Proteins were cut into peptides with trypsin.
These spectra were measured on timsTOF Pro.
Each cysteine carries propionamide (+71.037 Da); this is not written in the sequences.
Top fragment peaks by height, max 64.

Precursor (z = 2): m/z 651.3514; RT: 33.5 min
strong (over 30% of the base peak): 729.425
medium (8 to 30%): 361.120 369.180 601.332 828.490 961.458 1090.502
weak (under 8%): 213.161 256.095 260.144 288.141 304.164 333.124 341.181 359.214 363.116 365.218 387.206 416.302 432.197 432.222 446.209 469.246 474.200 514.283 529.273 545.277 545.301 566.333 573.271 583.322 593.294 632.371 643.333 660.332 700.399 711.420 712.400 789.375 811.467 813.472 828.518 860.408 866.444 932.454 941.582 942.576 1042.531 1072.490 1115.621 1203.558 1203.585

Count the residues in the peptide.
11 residues in total.

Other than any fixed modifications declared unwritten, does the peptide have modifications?
No modifications to list.

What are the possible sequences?
- ADCLVPSEIRK, 0.99

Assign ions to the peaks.
213.161: int. LV; 333.124: a3; 361.120: b3; 365.218: y6^2; 387.206: int. CLV; 416.302: y3; 446.209: a4; 474.200: b4; 545.277: a5; 573.271: b5; 583.322: int. PSEIR; 632.371: y5; 711.420: y6-18; 712.400: y6-17; 729.425: y6; 811.467: y7-17; 828.490: y7; 941.582: y8; 1115.621: y9